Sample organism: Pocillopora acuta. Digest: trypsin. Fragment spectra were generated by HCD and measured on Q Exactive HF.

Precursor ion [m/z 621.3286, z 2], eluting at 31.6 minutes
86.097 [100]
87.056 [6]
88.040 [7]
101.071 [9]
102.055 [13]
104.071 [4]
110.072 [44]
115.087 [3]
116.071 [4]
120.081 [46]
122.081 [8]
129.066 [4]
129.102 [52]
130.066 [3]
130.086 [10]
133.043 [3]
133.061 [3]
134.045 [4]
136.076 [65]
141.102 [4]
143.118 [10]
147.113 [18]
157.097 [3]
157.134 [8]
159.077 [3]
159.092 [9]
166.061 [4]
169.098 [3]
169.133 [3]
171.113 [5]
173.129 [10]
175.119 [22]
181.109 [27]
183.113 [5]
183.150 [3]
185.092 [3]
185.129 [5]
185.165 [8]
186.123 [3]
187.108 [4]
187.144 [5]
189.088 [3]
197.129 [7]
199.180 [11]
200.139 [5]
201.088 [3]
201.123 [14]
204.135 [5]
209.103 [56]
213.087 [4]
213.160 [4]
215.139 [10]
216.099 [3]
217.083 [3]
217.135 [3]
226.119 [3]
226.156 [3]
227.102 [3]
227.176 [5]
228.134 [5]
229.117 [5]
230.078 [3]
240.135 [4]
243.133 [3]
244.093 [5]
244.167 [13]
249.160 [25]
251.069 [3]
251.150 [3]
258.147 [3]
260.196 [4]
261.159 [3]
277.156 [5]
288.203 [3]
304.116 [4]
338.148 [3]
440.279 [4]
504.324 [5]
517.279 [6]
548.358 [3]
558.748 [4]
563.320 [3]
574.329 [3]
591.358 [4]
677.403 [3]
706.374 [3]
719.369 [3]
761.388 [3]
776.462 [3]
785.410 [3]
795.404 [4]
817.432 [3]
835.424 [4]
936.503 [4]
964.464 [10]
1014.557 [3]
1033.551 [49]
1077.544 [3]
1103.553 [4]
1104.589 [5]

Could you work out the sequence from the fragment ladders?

Precursor neutral mass is 1240.643 Da (m/z 621.3286, charge state 2+).

y-ion series, C-terminus onward, starting at 19.018 (water plus a proton):
y1 175.119: +156.101 = R
y2 288.203: +113.084 = L/I
y4 548.358: +260.155 = tentatively F + L/I, order unknown
y5 677.403: +129.045 = E
y6 776.462: +99.059 = V
y7 936.503: +160.041 = C(+57.02)
y8 1033.551: +97.048 = P
y9 1104.589: +71.038 = A
Last y ion to MH+: 137.06 = H

These singly charged ions give only part of the sequence: HAPC(cam)VE{260.155}LR. I and L are not distinguished.

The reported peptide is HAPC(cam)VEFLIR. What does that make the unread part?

FL accounts for the 260.155 gap (calc. 260.152).
Calculated mass 1240.639 Da; observed 1240.643 Da.

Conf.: 0.99
Annotation:
- L/I immonium, 86.10
- b2, 209.10
- y8, 1033.55
- F immonium, 120.08
- H immonium, 110.07
- a2, 181.11
- y1, 175.12
- E immonium, 102.06
- y8++, 517.28
- y9, 1104.59
- y7, 936.50
- y2, 288.20
- C(cam) immonium, 133.04
- y6, 776.46
- y4, 548.36
- y5, 677.40